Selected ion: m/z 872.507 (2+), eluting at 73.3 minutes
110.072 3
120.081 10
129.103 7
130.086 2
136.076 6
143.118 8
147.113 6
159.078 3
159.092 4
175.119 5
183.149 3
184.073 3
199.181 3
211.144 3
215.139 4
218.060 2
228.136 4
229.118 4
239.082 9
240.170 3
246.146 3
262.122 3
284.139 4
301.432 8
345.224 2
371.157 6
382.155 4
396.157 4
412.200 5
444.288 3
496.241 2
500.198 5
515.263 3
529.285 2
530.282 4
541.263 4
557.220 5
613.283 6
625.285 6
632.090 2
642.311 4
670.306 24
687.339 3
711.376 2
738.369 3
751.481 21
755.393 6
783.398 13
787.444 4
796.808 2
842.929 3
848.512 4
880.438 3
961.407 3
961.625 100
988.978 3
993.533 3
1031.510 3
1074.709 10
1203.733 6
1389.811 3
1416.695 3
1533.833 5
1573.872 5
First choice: [Carbamidomethyl]-LPSGEEIPLPPIVLGR
How sure: 80%
Other contenders: LPSGE[Carbamidomethyl]EIPLPPIVLGR - 10%
Same sequence; the site is what is uncertain.
From protein: Cytosolic non-specific dipeptidase isoform X1 (cndp2, A0AC58HXJ6) | Species: Danio rerio | Measured neutral mass: 1742.999 Da
Explained peaks under the best match: 143.118 -> a1, 175.119 -> y1, 183.149 -> int. IP-CO, 211.144 -> int. IP, 240.170 -> a2, 345.224 -> y3, 371.157 -> int. PSGE, 444.288 -> y4, 500.198 -> int. PSGEE, 541.263 -> b5, 613.283 -> int. PSGEEI, 642.311 -> a6, 670.306 -> b6, 751.481 -> y7, 755.393 -> a7, 783.398 -> b7, 787.444 -> y15^2, 880.438 -> b8, 961.625 -> y9, 993.533 -> b9, 1074.709 -> y10, 1203.733 -> y11, 1389.811 -> y13, 1573.872 -> y15

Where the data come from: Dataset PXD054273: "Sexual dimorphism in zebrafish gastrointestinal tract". Material from Danio rerio was analysed. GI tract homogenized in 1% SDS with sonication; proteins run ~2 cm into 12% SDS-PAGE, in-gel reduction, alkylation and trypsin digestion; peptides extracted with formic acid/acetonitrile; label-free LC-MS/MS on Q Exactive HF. Proteolytic enzyme: trypsin. Peptides were fragmented with HCD and the spectra were recorded on Q Exactive HF.